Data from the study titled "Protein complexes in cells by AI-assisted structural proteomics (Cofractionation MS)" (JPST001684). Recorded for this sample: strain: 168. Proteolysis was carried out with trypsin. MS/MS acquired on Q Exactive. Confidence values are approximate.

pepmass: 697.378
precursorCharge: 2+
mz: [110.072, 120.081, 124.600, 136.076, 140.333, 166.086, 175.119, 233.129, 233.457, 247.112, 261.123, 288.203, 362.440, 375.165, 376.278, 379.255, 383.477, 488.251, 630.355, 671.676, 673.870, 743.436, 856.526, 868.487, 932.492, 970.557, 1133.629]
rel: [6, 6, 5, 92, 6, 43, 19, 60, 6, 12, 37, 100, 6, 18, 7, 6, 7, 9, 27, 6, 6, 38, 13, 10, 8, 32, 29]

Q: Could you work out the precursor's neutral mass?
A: First m/z − 1.00728, then × 2: 1392.741 Da.

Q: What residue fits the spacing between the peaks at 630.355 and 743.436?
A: They sit 113.081 apart, and that matches leucine or isoleucine (L/I) (residue mass 113.084).

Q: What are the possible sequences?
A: YPYNLLINDLR
Confidence: 99%

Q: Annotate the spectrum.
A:
136.08 → imm Y
175.12 → y1
233.13 → a2
261.12 → b2
288.20 → y2
375.17 → PYN internal
488.25 → PYNL internal
630.36 → y5
743.44 → y6
856.53 → y7
970.56 → y8
1133.63 → y9

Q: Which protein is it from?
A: Surfactin synthase subunit 1 (srfAA, P27206), residues 328 to 338.

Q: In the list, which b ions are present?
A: b2.

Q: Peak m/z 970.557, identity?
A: The peak at m/z 970.557 comes from y8, that is, the last 8 residues (NLLINDLR), charge 1+.